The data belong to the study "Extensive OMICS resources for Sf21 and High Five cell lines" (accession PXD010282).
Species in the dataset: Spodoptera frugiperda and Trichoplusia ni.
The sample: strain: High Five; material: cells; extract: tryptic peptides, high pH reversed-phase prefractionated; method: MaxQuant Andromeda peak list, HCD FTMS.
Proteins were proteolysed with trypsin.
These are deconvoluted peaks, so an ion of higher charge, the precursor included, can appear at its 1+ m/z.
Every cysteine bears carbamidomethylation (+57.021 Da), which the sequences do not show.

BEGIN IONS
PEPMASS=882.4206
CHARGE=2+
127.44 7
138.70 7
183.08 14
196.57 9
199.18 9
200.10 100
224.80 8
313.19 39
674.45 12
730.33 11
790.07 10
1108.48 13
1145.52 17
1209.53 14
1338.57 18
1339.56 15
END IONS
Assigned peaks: {"y6": 730.33, "y9": 1108.48, "y10": 1209.53, "y11": 1338.57, "b2": 200.10, "b3": 313.19, "b2-NH3": 183.08}
Hits:
* AQILETYSQFMSM(ox)AK (confidence 45%)
* AQILETYSQFM(ox)SMAK (confidence 45%)
Same sequence; the site is what is uncertain.
Protein's organism: Trichoplusia ni
Neutral mass: 1762.827 Da